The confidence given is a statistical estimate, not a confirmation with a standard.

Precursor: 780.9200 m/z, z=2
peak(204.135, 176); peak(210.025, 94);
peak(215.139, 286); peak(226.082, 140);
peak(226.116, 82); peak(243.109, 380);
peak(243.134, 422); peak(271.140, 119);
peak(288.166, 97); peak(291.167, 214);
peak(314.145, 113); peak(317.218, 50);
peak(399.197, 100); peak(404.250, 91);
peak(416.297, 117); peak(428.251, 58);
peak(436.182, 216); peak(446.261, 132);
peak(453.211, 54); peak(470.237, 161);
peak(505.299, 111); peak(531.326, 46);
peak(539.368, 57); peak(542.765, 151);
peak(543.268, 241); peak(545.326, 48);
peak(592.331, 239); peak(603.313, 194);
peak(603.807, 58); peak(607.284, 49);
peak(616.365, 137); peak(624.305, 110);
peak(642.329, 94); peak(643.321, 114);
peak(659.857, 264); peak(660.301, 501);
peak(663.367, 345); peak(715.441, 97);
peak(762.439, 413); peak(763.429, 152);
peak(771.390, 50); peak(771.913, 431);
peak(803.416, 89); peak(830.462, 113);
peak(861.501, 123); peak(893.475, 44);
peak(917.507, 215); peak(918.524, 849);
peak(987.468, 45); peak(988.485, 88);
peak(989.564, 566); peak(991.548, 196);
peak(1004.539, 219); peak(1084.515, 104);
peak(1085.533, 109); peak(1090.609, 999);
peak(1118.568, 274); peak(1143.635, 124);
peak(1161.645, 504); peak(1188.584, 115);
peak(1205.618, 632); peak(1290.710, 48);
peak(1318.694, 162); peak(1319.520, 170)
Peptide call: GVNQATAGVVASTISGK via the M+1 peak
Posterior probability: 0.90
Modified residues: none | Molecular formula: C65H114N20O24 | Calculated mass: 1558.8315 Da | Intensity explained: 52% | Backbone bonds with an ion: 13 of 16 | From protein: Huntingtin-interacting protein 1 (HIP1, O00291) | Residues: 941-957 | Precursor neutral mass: 1559.825 Da (M+1 peak) | Residues the ladder does not order: G1-N3, G16-K17
Peaks accounted for:
1090.609: y(12)+
918.524: y(10)+
989.564: y(11)+
1161.645: y(13)+
771.913: precursor-NH3++
762.439: y(8)+
243.109: internal NQ
663.367: y(7)+
215.139: internal TI
592.331: y(6)+
291.167: y(3)+
204.135: y(2)+
470.237: b(5)+
1143.635: y(13)-H2O+
861.501: y(9)+
271.140: b(3)+
314.145: internal NQA
505.299: y(5)+
624.305: b(7)-H2O+
399.197: b(4)+
642.329: b(7)+
404.250: y(4)+
453.211: b(5)-NH3+

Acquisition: Biological source: Homo sapiens. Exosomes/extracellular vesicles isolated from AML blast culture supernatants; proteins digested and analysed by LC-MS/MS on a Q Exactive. The proteins had been digested by trypsin. The data were collected using HCD fragmentation.